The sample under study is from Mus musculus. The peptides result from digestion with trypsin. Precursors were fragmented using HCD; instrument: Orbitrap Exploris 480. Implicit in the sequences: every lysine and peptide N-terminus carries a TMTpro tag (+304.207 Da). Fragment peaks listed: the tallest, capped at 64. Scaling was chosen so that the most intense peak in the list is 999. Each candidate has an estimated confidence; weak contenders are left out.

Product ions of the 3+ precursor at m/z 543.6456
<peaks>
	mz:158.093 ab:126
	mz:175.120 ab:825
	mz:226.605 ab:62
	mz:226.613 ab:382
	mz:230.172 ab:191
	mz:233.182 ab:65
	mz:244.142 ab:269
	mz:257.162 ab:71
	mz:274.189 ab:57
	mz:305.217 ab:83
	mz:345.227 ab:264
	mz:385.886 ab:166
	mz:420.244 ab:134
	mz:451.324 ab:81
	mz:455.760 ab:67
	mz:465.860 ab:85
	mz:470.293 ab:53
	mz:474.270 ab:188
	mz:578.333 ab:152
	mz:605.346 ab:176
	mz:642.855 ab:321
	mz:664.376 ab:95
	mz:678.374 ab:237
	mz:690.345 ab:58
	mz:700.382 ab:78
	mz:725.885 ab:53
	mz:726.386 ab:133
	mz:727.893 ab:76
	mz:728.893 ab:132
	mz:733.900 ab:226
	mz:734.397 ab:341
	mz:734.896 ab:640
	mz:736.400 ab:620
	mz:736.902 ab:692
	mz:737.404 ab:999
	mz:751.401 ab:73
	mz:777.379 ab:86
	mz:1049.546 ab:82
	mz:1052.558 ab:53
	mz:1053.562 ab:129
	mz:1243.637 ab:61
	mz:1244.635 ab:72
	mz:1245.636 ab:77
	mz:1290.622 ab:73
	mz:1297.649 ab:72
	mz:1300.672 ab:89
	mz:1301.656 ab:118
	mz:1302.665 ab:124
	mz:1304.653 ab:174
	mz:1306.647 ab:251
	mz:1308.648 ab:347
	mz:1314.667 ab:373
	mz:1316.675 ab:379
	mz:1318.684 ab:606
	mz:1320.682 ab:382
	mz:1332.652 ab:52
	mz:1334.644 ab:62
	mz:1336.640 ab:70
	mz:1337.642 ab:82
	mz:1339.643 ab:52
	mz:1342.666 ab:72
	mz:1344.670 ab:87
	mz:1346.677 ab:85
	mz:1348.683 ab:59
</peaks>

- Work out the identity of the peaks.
  175.120: y1+, 274.189: y2+, 345.227: y3+, 474.270: y4+, 690.345: y6+, 777.379: y7+, 605.346: y8++, 420.244: b1+, 470.293: b3++, 578.333: b5++, 642.855: b6++, 678.374: b7++, 158.093: y1-NH3+, 257.162: y2-NH3+, 305.217: cleaved tag

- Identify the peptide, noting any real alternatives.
  DKSSEEAVR (confidence 99%)

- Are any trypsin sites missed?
  The sequence shows 1: after K2.

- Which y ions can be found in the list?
  y1, y2, y3, y4, y6, y7 and y8.